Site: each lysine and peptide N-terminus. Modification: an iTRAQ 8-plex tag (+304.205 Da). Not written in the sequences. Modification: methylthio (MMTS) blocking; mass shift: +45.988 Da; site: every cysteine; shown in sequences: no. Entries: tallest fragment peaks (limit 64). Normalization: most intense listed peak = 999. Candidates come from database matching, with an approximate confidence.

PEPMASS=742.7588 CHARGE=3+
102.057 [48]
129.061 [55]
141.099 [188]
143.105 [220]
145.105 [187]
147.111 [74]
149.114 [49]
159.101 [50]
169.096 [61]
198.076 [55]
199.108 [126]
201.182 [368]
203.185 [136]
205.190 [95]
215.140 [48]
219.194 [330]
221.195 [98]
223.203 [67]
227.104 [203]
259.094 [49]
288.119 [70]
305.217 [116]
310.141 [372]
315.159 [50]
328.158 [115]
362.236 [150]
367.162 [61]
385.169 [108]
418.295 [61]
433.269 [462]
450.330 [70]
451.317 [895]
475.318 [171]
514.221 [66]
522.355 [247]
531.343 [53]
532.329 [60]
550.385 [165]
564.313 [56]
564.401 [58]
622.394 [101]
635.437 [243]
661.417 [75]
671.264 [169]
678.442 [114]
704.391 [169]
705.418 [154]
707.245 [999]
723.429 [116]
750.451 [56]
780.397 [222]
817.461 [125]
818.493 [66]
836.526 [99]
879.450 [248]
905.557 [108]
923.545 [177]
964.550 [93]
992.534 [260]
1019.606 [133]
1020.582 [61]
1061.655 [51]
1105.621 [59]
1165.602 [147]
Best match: QVGDIFSNPETVLAK
Confidence: almost certain, 98%
Not ruled out: none
Modifications: only the fixed ones
Calculated monoisotopic mass: 2225.2517 Da
Explained intensity: 25%
Backbone bonds with an ion: 9 of 14
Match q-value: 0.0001
Observed mass: 2225.255 Da
Assigned peaks: b1 at 433.269 | y1 at 451.317 | y2 at 522.355 | b2 at 532.329 | y3 at 635.437 | b4 at 704.391 | b5 at 817.461 | b6 at 964.550 | y7 at 1061.655 | b8 at 1165.602
Probable co-eluting peptide: QMTDVLLTPATDALK, 3+, precursor 742.43. Ions: b2 at 564.313 | y2 at 564.401 | b5 at 879.450 | b6 at 992.534 | y7 at 1019.606 | b7 at 1105.621

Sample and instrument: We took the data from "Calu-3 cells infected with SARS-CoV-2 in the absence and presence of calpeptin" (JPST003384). Source species: Homo sapiens. Experimental condition: strain: Calu-3; material: cells. The proteins had been digested by trypsin. Instrument of acquisition: TripleTOF 5600.